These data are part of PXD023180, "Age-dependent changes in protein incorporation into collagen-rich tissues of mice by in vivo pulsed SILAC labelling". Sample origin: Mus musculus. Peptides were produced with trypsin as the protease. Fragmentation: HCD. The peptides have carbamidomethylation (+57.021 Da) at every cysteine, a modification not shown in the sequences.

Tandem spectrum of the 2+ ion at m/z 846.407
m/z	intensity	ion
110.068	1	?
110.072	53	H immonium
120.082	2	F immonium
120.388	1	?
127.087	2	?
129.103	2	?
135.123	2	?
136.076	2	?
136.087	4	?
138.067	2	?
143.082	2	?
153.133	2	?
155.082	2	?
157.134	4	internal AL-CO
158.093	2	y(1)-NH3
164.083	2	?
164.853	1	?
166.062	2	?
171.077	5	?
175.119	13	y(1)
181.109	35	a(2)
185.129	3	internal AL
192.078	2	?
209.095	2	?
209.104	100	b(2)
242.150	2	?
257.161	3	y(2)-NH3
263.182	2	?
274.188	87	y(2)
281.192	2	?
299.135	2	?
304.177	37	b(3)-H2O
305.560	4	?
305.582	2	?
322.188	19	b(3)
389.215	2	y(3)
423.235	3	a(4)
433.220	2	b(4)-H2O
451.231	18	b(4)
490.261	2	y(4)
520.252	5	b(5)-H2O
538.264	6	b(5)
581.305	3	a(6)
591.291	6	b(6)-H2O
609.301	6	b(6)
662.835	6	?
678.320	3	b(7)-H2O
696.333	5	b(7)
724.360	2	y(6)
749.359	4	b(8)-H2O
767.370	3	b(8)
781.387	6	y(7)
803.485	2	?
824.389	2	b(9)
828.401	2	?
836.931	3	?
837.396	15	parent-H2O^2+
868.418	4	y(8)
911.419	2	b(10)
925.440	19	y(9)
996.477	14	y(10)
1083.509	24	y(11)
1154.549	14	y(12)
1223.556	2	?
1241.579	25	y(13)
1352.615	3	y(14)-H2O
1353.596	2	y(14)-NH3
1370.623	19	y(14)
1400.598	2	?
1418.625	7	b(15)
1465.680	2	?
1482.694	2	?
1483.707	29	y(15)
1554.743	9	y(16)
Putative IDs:
  HALQ(deam)SASAGSGSFTDVR [firm]
Modified residues: deamidation on Q4; Formula: C70H110N22O27; Matched intensity: 90%; Bonds covered: 15 of 16; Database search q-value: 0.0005; Source protein: Fibronectin (Fn1, P11276); Location: 274-290; Precursor neutral mass: 1690.799 Da; Order taken from the database: S12-F13